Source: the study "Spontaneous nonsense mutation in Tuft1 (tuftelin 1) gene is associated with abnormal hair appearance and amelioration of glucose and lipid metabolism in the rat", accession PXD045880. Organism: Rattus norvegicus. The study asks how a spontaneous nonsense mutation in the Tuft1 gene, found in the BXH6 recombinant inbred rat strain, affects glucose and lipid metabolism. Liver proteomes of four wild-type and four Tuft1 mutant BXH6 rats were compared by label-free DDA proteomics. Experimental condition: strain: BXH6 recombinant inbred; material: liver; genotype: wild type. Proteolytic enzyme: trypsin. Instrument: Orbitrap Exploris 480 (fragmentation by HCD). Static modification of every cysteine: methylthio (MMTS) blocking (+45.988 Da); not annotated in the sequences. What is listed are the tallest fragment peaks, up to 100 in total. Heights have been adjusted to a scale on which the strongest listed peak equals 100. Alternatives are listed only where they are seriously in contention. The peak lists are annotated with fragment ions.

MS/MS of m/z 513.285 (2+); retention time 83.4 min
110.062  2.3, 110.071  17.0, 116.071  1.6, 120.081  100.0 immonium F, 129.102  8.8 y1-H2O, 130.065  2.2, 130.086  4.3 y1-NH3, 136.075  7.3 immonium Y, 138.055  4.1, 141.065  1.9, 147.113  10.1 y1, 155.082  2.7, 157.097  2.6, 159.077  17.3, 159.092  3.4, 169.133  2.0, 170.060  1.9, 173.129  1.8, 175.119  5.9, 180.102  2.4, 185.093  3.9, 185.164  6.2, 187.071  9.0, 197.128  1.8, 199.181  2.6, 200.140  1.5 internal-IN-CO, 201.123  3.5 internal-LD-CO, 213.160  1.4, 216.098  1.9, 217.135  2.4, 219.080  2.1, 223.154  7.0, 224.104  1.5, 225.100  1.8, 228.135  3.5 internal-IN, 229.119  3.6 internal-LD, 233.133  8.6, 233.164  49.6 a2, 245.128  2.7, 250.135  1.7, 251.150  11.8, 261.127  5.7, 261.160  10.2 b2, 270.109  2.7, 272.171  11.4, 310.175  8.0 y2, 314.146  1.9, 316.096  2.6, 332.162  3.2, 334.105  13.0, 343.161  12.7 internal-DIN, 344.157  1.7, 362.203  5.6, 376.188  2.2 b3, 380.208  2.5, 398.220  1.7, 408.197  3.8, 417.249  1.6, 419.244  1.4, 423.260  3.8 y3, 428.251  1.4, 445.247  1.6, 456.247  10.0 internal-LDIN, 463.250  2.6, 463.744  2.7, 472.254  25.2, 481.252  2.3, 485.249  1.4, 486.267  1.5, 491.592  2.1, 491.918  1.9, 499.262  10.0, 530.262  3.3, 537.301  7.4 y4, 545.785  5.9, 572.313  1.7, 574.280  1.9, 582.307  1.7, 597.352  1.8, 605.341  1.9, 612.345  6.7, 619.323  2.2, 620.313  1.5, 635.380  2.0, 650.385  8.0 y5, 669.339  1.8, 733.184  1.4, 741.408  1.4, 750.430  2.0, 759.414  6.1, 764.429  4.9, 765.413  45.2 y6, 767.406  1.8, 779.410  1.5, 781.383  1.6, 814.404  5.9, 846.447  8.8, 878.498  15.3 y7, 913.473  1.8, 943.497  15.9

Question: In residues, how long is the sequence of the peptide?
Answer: Number of residues: 8.

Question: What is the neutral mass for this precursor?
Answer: Applying (m/z − 1.00728) × 2 yields 1024.555 Da.

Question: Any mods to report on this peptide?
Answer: Modifications to report: none.

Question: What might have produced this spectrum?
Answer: FLDINLYK, high, 99%
Probably mixed in: DAM[Oxidation]LFPSFIHSQK (3+), giving b2 187.071, b3 334.105, y3 362.203, y4 499.262, y5 612.345, y6 759.414, y7 846.447, y8 943.497